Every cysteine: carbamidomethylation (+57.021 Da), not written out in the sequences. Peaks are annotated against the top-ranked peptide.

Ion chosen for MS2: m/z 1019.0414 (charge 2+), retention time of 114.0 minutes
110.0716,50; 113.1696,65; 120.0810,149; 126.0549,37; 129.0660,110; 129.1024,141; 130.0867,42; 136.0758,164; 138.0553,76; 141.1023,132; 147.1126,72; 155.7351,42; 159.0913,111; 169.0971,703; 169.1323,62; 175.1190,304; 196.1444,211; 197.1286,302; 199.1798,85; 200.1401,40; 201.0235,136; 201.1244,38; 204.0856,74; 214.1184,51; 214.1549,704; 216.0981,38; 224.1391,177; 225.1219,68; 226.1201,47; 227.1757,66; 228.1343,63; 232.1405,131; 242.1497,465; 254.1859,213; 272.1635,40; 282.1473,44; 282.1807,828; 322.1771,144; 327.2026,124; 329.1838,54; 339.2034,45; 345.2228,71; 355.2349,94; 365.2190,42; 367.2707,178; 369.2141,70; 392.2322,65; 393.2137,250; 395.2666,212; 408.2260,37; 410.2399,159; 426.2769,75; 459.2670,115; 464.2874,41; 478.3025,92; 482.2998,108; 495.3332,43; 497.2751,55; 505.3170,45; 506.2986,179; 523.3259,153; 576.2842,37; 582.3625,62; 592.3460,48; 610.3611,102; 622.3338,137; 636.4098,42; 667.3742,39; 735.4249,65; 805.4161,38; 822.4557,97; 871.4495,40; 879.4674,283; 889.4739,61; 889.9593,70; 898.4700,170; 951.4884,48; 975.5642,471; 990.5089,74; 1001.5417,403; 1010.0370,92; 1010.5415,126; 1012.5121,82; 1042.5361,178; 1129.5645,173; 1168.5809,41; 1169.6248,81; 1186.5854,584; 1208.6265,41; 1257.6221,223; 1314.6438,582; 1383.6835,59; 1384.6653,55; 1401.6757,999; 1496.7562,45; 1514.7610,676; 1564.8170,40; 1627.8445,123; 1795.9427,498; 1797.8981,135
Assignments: y1 at 175.1190, y2 at 232.1405, y3 at 345.2228, y4 at 459.2670, y5 at 622.3338, y8 at 879.4674, y9 at 1042.5361, y10 at 1129.5645, y11 at 1186.5854, y12 at 1257.6221, y13 at 1314.6438, y14 at 1401.6757, y15 at 1514.7610, y16 at 1627.8445, y18 at 1795.9427, y18++ at 898.4700, b2 at 242.1497, b3 at 339.2034, b4 at 410.2399, b5 at 523.3259, b6 at 636.4098, y7-NH3 at 805.4161, y11-H2O at 1168.5809, y15-H2O at 1496.7562, y18-H2O++ at 889.4739, y18-NH3++ at 889.9593, b2-H2O at 224.1391, b2-NH3 at 225.1219, b3-NH3 at 322.1771, b4-H2O at 392.2322, b4-NH3 at 393.2137, b5-H2O at 505.3170, b5-NH3 at 506.2986, a2 at 214.1549, precursor-H2O++ at 1010.0370, internal-GA at 129.0660, internal-PA-CO at 141.1023, internal-PA at 169.0971, internal-IL-CO at 199.1798, internal-NL-CO at 200.1401, internal-LS at 201.1244, internal-SGA at 216.0981, internal-IL at 227.1757, internal-NL at 228.1343, internal-IPA at 282.1807, internal-LSGA at 329.1838, internal-IPAI at 395.2666, internal-PAILS at 482.2998, imm. Y at 136.0758, precursor-H2O++ isotope at 1010.5415
Assignment: QIPAILSGAGSYGSLYNLGR (prob. 99%)
Modifications: none | Matched intensity: 69% | Cleavages seen: 16 of 19 | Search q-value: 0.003 | From protein: 56 kDa early-staged encapsulation-inducing protein (enp-2, Q9Y1W6) | Protein positions: 279-298 | Protein's organism: Tenebrio molitor | Neutral mass: 2036.068 Da | Cleavage: one end was not made by the enzyme | Order not fixed by the main ion series: Q1-I2, G13-L15

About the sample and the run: The specimen is from Tenebrio molitor. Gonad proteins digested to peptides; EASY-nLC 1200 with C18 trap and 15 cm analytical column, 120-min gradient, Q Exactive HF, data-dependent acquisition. Sample details: material: ovary; time: 1 days post-eclosion. Proteins were cut into peptides with trypsin. The spectra come from Q Exactive HF, and fragmentation was by HCD.